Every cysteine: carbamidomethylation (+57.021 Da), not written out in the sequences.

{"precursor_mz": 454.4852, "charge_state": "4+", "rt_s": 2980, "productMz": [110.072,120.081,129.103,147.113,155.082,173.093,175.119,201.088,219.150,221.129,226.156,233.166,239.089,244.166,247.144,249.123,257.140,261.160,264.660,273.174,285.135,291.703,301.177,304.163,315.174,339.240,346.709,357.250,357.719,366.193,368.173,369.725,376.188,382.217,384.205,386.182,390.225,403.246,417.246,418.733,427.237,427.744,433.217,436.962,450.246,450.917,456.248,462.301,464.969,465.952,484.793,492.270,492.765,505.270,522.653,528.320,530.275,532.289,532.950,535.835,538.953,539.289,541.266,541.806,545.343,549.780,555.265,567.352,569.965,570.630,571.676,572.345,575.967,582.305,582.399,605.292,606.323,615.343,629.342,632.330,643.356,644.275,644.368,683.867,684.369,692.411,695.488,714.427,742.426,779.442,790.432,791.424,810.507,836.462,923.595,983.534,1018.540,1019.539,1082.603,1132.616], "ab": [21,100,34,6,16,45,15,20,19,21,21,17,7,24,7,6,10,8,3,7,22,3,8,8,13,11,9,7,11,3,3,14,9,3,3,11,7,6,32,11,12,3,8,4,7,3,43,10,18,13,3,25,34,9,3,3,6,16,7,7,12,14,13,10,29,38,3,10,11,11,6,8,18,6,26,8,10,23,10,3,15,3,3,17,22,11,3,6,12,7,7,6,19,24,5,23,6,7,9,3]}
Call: AETFHFVFGSFKLER, firm
Modified residues: none | Bond coverage: 13 of 14 | Protein match: EP300-interacting inhibitor of differentiation 3 (EID3, Q8N140) | Organism: Homo sapiens | Order not fixed by the main ion series: A1-E2
Ions assigned:
175.119  y1+ +R
304.163  y2+ +E
417.246  y3+ +L
545.343  y4+ +K
273.174  y4++
692.411  y5+ +F
346.709  y5++
779.442  y6+ +S
390.225  y6++
836.462  y7+ +G
418.733  y7++
983.534  y8+ +F
492.270  y8++
1082.603  y9+ +V
541.806  y9++
615.343  y10++ +F
683.867  y11++ +H
456.248  y11+++
505.270  y12+++ +F
538.953  y13+++ +T
201.088  b2+ +AE
528.320  y4-NH3+
264.660  y4-NH3++
173.093  a2+
219.150  internal-FV-CO
221.129  internal-TF-CO
247.144  internal-FV
249.123  internal-TF
257.140  internal-FH-CO
285.135  internal-FH
368.173  internal-TFH-H2O
384.205  internal-HFV
386.182  internal-TFH
110.072  Imm-H
120.081  Imm-F
539.289  y13+++ isotope
684.369  y11++ isotope

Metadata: The sample originates from Homo sapiens. Proteins were subjected to digestion with trypsin. Ion dissociation was performed by HCD.